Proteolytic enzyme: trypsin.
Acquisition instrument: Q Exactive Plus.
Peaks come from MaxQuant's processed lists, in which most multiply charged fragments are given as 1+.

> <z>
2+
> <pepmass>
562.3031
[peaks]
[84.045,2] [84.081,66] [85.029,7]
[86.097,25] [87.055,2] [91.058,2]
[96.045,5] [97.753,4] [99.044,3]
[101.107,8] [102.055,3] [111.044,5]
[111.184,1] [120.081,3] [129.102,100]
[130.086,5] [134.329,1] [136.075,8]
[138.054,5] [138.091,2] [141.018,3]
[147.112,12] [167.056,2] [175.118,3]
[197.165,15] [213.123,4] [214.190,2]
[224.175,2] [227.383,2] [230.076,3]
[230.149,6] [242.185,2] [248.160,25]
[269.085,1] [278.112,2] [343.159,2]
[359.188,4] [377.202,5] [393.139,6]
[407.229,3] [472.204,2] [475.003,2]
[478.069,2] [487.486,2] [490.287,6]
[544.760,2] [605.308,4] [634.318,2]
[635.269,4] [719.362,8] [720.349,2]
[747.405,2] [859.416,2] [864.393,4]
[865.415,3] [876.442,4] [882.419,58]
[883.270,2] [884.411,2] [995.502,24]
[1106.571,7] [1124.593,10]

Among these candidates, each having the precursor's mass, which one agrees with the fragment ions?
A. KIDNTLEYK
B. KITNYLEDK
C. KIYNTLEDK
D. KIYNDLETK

Candidate D. Tally of matched b and y ions: 4 for A, 4 for B, 6 for C and 12 for D.

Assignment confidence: near certain
Annotation:
| m/z | ion |
|---|---|
| 129.102 | y1-H2O |
| 84.081 | imm K-NH3 |
| 882.419 | y7 |
| 248.160 | y2 |
| 86.097 | imm L/I |
| 995.502 | y8 |
| 147.112 | y1 |
| 101.107 | a1 |
| 719.362 | y6 |
| 136.075 | imm Y |
| 393.139 | int. YND |
| 230.149 | y2-H2O |
| 490.287 | y4 |
| 130.086 | y1-NH3 |
| 377.202 | y3 |
| 605.308 | y5 |
| 359.188 | y3-H2O |
| 876.442 | b7 |
| 102.055 | imm E |
| 230.076 | int. ND |
| 747.405 | b6 |
| 472.204 | int. NDLE |
| 343.159 | int. NDL |
| 634.318 | b5 |
| 859.416 | b7-NH3 |
| 214.190 | a2 |
| 224.175 | b2-H2O |
| 84.045 | imm E-H2O |
| 242.185 | b2 |
| 87.055 | imm N |
| 278.112 | int. YN |